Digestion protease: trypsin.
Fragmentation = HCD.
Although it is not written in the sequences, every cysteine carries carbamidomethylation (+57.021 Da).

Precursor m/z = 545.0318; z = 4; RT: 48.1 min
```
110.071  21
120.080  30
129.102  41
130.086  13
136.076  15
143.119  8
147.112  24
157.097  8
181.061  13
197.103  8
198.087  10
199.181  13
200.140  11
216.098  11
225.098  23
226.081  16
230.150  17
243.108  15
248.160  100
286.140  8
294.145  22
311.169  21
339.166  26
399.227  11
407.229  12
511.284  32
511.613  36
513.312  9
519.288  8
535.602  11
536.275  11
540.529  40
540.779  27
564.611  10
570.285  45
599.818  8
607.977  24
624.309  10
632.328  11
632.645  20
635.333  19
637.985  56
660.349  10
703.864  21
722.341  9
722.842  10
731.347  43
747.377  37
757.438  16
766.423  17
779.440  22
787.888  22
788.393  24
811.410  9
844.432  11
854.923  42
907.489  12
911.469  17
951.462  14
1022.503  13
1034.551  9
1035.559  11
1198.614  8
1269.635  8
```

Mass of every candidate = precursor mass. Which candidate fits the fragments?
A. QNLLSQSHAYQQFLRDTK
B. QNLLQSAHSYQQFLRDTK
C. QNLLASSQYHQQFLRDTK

A (QNLLSQSHAYQQFLRDTK).

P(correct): 99%
Interpreted peaks: 110.07 imm H; 120.08 imm F; 129.10 y1-H2O; 130.09 y1-NH3; 136.08 imm Y; 147.11 y1; 198.09 int SQ-H2O; 216.10 int SQ; 225.10 b2-H2O; 226.08 b2-NH3; 230.15 y2-H2O; 243.11 b2; 248.16 y2; 339.17 b3-NH3; 519.29 y4; 540.53 p-H2O^4; 540.78 p-NH3^4; 570.29 y14^3; 599.82 y9^2; 607.98 y15^3; 635.33 y10^2; 703.86 y11^2; 747.38 y12^2; 779.44 y6; 811.41 y13^2; 854.92 y14^2; 907.49 y7; 911.47 y15^2; 1035.56 y8; 1198.61 y9